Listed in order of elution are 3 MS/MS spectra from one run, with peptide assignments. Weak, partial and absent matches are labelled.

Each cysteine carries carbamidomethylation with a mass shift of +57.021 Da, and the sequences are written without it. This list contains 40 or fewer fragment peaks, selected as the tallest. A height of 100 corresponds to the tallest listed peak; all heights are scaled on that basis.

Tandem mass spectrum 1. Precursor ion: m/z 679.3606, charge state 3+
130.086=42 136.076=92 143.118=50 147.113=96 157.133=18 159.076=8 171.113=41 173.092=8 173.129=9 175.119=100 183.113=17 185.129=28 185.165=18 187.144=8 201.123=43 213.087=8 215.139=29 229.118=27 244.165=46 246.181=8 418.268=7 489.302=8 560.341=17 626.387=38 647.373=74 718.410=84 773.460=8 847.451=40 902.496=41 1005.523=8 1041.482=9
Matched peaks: y(1)-17 at 130.086; int(AV-28) at 143.118; y(1) at 147.113; int(GT) at 159.076; int(AV) at 171.113; int(AT) at 173.092; b(2)-17 at 183.113; y(4)-17(2+) at 201.123; int(LD) at 229.118; y(2) at 246.181; y(4) at 418.268; y(5) at 489.302; y(6) at 560.341; b(6) at 626.387; y(7) at 647.373; y(8) at 718.410; b(7) at 773.460; y(9) at 847.451; b(8) at 902.496; y(11) at 1005.523
Peptide call: KAVLDVFEEGTEASAATAVK (0.99)

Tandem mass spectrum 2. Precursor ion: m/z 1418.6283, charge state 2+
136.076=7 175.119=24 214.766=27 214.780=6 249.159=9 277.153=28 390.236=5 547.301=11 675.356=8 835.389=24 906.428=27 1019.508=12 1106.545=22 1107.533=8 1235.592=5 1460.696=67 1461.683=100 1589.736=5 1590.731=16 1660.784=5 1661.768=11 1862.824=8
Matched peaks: imm(Y) at 136.076; y(1) at 175.119; a(2) at 249.159; b(2) at 277.153; b(3) at 390.236; y(4) at 547.301; y(5) at 675.356; y(6) at 835.389; y(7) at 906.428; y(8) at 1019.508; y(9) at 1106.545; y(10) at 1235.592; y(12) at 1461.683; y(13) at 1590.731; y(14) at 1661.768; y(16) at 1862.824
Peptide call: YLLFCM[+15.9949]ENSAEPEQ[+0.9840]SLACQCLVR isolated at M+1 (0.60); YLLFCM[+15.9949]EN[+0.9840]SAEPEQSLACQCLVR isolated at M+1 (0.30)

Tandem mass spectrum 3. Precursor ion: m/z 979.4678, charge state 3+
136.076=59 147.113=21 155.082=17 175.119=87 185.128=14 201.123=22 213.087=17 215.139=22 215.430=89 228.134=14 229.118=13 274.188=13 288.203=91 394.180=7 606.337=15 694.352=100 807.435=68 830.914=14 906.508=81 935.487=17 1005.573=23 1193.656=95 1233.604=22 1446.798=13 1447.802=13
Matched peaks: imm(Y) at 136.076; int(PG) at 155.082; y(1) at 175.119; int(TV) at 201.123; int(DL) at 229.118; y(2) at 288.203; b(3) at 394.180; y(6) at 694.352; y(7) at 807.435; y(8) at 906.508; y(9) at 1005.573; y(11) at 1193.656; y(14) at 1446.798; y(14) M+1 at 1447.802
Peptide call: FVM[+15.9949]TAASCFQ[+0.9840]SQNPGVSTVVLGAYDLR isolated at M+1 (0.20); FVM[+15.9949]TAASCFQSQ[+0.9840]NPGVSTVVLGAYDLR isolated at M+1 (0.20); FVM[+15.9949]TAASCFQ[+0.9840]SQN[+0.9840]PGVSTVVLGAYDLR (0.15); FVM[+15.9949]TAASCFQ[+0.9840]SQ[+0.9840]NPGVSTVVLGAYDLR (0.15); other (0.30)

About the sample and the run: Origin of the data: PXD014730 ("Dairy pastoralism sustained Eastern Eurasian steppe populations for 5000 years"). The sample is from Homo sapiens. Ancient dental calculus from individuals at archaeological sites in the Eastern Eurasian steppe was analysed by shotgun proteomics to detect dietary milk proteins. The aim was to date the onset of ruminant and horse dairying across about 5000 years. Digestion protease: trypsin. Acquisition instrument: Q Exactive.